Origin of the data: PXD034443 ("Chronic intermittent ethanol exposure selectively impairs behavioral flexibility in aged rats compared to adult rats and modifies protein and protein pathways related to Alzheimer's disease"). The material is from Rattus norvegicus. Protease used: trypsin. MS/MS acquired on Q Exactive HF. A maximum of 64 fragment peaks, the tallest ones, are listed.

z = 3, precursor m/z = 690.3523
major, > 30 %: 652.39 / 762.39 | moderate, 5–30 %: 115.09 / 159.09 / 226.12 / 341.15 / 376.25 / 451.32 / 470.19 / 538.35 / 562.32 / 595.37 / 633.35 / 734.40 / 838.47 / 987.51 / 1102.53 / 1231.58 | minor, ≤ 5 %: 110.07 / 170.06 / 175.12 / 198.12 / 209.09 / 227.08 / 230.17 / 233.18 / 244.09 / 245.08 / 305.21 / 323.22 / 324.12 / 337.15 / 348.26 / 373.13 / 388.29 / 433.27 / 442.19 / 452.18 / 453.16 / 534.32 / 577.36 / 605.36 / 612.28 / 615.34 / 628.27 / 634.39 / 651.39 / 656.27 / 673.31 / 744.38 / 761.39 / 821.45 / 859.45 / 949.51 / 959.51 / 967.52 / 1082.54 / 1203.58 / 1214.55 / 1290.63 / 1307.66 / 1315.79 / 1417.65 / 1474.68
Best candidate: (+304.21)-AGEAEPQDEWGGSK(+304.21)
Estimated confidence: confident, 99%
Could also be: n/a
Modifications: a TMTpro tag on the N-terminus and a TMTpro tag on K14
Formula: C77[13C]14H139N19[15N]4O31
Error: -0.4 ppm
Explained intensity: 91%
Cleavages seen: 13 of 13
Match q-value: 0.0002
Organism: Rattus norvegicus
Observed mass: 2068.035 Da
Order not fixed by the main ion series: none
Annotation: 451.32: y1, 538.35: y2, 595.37: y3, 652.39: y4, 838.47: y5, 967.52: y6, 1082.54: y7, 1307.66: y9, 376.25: b1, 433.27: b2, 562.32: b3, 633.35: b4, 762.39: b5, 859.45: b6, 987.51: b7, 1102.53: b8, 1231.58: b9, 1417.65: b10, 1474.68: b11, 577.36: y3-H2O, 634.39: y4-H2O, 821.45: y5-NH3, 949.51: y6-H2O, 1290.63: y9-NH3, 615.34: b4-H2O, 744.38: b5-H2O, 1214.55: b9-NH3, 348.26: a1, 534.32: a3, 605.36: a4, 734.40: a5, 959.51: a7, 1203.58: a9, 198.12: PQ-CO internal, 226.12: PQ internal, 244.09: QD internal, 245.08: DE internal, 341.15: PQD internal, 373.13: QDE internal, 470.19: EPQD internal, 656.27: PQDEW internal, 159.09: imm. W, 305.21: cleaved tag